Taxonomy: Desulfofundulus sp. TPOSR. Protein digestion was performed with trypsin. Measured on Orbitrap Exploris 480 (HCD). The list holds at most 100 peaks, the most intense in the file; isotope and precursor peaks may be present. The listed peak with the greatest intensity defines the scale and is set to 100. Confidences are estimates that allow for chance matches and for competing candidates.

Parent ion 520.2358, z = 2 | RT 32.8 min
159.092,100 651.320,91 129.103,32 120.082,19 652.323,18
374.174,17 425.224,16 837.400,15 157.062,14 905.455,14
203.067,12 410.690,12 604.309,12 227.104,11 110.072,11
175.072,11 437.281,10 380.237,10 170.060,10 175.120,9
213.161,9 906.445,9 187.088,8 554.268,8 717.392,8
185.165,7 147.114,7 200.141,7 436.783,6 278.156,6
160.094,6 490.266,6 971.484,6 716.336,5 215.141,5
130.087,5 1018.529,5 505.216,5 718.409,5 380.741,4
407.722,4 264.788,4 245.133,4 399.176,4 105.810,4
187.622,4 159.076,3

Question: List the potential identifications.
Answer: SDWPEFMK
Chance of being right: 0.99
Could also be: none in contention

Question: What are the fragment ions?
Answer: 159.092: immonium W | 651.320: y5 | 129.103: y1-H2O | 120.082: immonium F | 652.323: y5 13C | 374.174: int(PEF) | 425.224: y3 | 837.400: y6 | 203.067: b2 | 410.690: y6-NH3(2+) | 227.104: int(PE) | 175.072: a2 | 554.268: y4 | 147.114: y1 | 278.156: y2 | 160.094: immonium W 13C | 130.087: y1-NH3 | 505.216: int(PEFM)

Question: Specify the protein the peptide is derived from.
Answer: dTDP-4-dehydrorhamnose 3,5-epimerase (GFC01_03820, A0A6N7IN45, Desulfofundulus thermobenzoicus), residues 28 to 35.

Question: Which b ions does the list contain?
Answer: b2.

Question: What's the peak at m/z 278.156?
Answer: m/z 278.156: y2, the last 2 residues (MK), charge 1+.